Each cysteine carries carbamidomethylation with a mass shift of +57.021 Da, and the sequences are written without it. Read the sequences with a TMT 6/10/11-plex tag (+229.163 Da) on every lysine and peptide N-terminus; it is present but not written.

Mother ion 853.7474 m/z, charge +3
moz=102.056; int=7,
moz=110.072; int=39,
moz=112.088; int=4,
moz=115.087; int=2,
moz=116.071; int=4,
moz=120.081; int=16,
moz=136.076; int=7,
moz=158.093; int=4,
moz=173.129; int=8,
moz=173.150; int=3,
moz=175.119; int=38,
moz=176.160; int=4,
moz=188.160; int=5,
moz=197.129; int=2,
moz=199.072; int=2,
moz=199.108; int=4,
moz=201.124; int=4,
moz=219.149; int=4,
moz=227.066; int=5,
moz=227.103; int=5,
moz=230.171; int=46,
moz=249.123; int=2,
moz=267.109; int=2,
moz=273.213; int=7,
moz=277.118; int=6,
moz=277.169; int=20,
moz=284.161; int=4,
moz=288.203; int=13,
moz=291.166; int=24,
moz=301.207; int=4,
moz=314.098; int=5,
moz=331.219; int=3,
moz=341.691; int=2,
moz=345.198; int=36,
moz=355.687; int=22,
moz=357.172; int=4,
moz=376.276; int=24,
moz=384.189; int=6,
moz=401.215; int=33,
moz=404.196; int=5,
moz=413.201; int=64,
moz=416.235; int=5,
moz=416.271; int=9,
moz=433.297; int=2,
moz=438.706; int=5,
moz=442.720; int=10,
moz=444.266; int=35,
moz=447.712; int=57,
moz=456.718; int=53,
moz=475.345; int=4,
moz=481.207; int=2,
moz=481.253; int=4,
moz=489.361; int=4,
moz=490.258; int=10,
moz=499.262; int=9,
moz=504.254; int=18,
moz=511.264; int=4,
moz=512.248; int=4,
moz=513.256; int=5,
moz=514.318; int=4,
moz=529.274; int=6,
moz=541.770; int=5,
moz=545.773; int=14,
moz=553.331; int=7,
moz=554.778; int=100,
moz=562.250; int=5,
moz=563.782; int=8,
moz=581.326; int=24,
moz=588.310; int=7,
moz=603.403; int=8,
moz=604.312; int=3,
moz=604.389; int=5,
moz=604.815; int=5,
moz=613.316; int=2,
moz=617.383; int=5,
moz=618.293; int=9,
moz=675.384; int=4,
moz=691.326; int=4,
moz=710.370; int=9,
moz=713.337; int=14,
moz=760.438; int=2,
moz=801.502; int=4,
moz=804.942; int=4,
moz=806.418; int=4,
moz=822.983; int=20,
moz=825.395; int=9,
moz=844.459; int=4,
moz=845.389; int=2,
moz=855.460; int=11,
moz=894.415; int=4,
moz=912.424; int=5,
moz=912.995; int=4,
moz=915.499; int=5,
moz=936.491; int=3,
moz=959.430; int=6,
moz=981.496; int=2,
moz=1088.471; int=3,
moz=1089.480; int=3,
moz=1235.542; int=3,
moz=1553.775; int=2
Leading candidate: DVHEDSLTVVFENNW[Oxidation]QPER
ID confidence: 75%
Assignments:
102.056  imm. E
110.072  imm. H
112.088  imm. R-17
120.081  imm. F
158.093  y1-17
173.129  int. SL-28
175.119  y1
199.108  int. PE-28
201.124  int. SL
227.103  int. PE
230.171  tag ion
249.123  int. FE-28
267.109  int. HE
277.118  int. FE
291.166  b3^2
345.198  b1
355.687  b4^2
357.172  y5-18^2
384.189  y3-17
401.215  y3
404.196  b5-18^2
413.201  b5^2
416.271  a2
444.266  b2
447.712  b6-18^2
456.718  b6^2
481.207  int. VHED
504.254  b7-18^2
511.264  y4-18
512.248  y4-17
513.256  b7^2
529.274  y4
553.331  a3
554.778  b8-18^2
563.782  b8^2
581.326  b3
604.312  b9-18^2
604.815  b9-18^2 13C
613.316  b9^2
710.370  b4
713.337  y5-18
825.395  b5
845.389  y6
894.415  b6-18
912.424  b6
959.430  y7
1088.471  y8
1089.480  y8 13C
1235.542  y9

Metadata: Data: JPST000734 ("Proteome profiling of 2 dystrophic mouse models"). The sample under study is from Mus musculus. Sample conditions: strain: C57BL/6 background; material: tibialis anterior muscle; health: mixed: healthy and Duchenne muscular dystrophy models; multiplexed genotypes: wild type, mdx, mdx52 (3 mice each); fraction: IEF fraction 22. The proteins were cleaved with trypsin. Precursors were fragmented using HCD; instrument: Q Exactive.